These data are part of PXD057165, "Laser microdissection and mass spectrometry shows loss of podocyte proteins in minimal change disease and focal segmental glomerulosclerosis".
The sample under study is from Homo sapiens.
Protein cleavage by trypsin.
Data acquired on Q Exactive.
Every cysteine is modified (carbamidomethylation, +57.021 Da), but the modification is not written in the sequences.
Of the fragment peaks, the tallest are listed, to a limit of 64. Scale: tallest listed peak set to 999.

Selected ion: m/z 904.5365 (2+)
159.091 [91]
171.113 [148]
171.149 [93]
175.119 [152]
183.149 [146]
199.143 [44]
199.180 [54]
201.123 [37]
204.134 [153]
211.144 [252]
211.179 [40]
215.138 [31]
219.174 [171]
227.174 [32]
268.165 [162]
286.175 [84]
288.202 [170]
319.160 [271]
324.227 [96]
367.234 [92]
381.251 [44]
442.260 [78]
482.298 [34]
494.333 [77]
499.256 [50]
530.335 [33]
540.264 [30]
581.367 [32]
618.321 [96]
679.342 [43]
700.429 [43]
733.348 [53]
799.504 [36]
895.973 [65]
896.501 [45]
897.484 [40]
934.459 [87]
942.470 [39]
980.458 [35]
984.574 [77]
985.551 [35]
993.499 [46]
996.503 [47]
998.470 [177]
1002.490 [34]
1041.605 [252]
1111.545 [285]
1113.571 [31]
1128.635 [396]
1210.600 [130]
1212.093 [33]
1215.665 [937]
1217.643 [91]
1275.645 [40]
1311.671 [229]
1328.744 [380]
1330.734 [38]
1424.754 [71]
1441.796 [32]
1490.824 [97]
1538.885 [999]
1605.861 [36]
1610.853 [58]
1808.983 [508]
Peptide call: VAVPLLSSGGQVAVLELR 99%
Chemical formula: C81H142N22O24
Mass error: +0.9 ppm
Explained intensity: 54%
Bonds covered: 13 of 17
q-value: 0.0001
Organism: Homo sapiens
Measured neutral mass: 1807.058 Da
Order not fixed by the main ion series: V1-A2, G10-Q11, A13-V14, L15-E16
Explained peaks:
159.091 [91] ?
171.113 [148] b2+
171.149 [93] ?
175.119 [152] y1+
183.149 [146] internal PL-CO
199.143 [44] ?
199.180 [54] internal LL-CO
201.123 [37] internal LS
204.134 [153] ?
211.144 [252] internal PL
211.179 [40] ?
215.138 [31] ?
219.174 [171] ?
227.174 [32] internal LL
268.165 [162] internal AVP
286.175 [84] ?
288.202 [170] y2+
319.160 [271] ?
324.227 [96] internal PLL
367.234 [92] b4+
381.251 [44] internal AVPL
442.260 [78] ?
482.298 [34] ?
494.333 [77] ?
499.256 [50] ?
530.335 [33] y4+
540.264 [30] ?
581.367 [32] ?
618.321 [96] ?
679.342 [43] ?
700.429 [43] y6+
733.348 [53] ?
799.504 [36] y7+
895.973 [65] ?
896.501 [45] ?
897.484 [40] ?
934.459 [87] ?
942.470 [39] ?
980.458 [35] ?
984.574 [77] y9+
985.551 [35] ?
993.499 [46] ?
996.503 [47] ?
998.470 [177] ?
1002.490 [34] ?
1041.605 [252] y10+
1111.545 [285] ?
1113.571 [31] ?
1128.635 [396] y11+
1210.600 [130] ?
1212.093 [33] ?
1215.665 [937] y12+
1217.643 [91] ?
1275.645 [40] ?
1311.671 [229] ?
1328.744 [380] y13+
1330.734 [38] ?
1424.754 [71] ?
1441.796 [32] ?
1490.824 [97] ?
1538.885 [999] y15+
1605.861 [36] ?
1610.853 [58] ?
1808.983 [508] ?